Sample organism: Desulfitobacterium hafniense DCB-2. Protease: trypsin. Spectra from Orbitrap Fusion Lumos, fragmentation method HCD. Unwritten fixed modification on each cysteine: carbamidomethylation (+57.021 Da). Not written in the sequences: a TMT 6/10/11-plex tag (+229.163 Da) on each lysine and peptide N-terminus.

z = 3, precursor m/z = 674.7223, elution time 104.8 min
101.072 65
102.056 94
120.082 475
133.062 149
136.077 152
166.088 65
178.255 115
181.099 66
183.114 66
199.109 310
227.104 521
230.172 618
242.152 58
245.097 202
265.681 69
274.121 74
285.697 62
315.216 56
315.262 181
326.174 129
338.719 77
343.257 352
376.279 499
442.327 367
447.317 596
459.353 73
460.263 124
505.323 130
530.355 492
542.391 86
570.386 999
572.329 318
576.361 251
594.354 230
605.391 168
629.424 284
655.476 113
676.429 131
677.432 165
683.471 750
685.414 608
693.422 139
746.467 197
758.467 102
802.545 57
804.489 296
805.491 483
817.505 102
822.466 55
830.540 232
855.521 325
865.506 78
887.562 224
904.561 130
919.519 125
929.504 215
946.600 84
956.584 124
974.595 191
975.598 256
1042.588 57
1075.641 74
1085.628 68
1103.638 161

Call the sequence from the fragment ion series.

The precursor sits at m/z 674.7223 with charge 3+, so the neutral mass is 2021.145 Da.

Series: y; read from: C-terminus; start: water plus a proton (19.018):
y1 376.279: +357.261 = K(+229.16)
y2 447.317: +71.038 = A
y3 594.354: +147.037 = M(+15.99)
y4 693.422: +99.068 = V
y5 822.466: +129.044 = E
y6 919.519: +97.053 = P
What remains between the final y ion and the whole peptide (MH+)? 1102.63 = a gap that this step does not resolve

b ladder as read from the N-terminus, with a proton (1.007) as the base:
b1 343.257: +342.250 = L/I with the terminal +229.16
b2 442.327: +99.070 = V
b3 570.386: +128.059 = Q
b4 683.471: +113.085 = L/I
b5 830.540: +147.069 = F
b6 887.562: +57.022 = G
b7 974.595: +87.033 = S
b8 1103.638: +129.043 = E

Answer: the peptide is IVQLFGSEPEVM(ox)AK, with calculated mass 2021.127 Da. Telling L from I takes more than these masses.

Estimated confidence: 99%
Fragment ions: imm Q (101.072), imm E (102.056), imm F (120.082), internal EP-CO (199.109), internal EP (227.104), whole tag (230.172), internal QL (242.152), a1 (315.262), internal PEV (326.174), b1 (343.257), y1 (376.279), b2 (442.327), y2 (447.317), y6^2 (460.263), y3-CH4SO (530.355), a3 (542.391), b3 (570.386), y3 (594.354), y4-CH4SO (629.424), a4 (655.476), b4 (683.471), y4 (693.422), y5-CH4SO (758.467), a5 (802.545), y5 (822.466), b5 (830.540), y6-CH4SO (855.521), b6 (887.562), y6 (919.519), a7 (946.600), b7-H2O (956.584), b7 (974.595), a8 (1075.641), b8-H2O (1085.628), b8 (1103.638)